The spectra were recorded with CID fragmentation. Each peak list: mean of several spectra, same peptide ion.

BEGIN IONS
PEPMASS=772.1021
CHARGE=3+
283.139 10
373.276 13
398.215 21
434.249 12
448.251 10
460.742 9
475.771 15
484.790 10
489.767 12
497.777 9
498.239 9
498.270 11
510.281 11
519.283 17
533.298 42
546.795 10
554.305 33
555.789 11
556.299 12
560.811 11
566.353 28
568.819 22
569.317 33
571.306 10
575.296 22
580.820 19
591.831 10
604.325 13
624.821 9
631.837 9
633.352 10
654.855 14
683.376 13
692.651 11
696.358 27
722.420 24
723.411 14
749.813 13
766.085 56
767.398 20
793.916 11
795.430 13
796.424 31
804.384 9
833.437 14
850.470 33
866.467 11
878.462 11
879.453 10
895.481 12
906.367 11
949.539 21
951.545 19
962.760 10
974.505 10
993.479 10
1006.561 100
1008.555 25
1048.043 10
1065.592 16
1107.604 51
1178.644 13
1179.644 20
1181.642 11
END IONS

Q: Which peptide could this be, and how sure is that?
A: {"AKPAAQGTAVVAAATGVQYWLLK": 0.99}

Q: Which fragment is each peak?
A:
m/z 373.276: y3
m/z 448.251: b10^2
m/z 497.777: b11^2
m/z 498.270: b11^2+i
m/z 533.298: b12^2
m/z 554.305: y9^2
m/z 568.819: b13^2
m/z 580.820: y10-H2O^2
m/z 604.325: b14^2
m/z 654.855: b15^2
m/z 683.376: b16^2
m/z 722.420: y5
m/z 723.411: y5+i
m/z 766.085: p-H2O^3
m/z 796.424: b9
m/z 833.437: y6-NH3
m/z 850.470: y6
m/z 878.462: b19^2
m/z 895.481: b10
m/z 949.539: y7
m/z 1006.561: y8
m/z 1065.592: b12
m/z 1107.604: y9
m/z 1178.644: y10

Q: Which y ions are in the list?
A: y3, y5, y6, y7, y8, y9 and y10.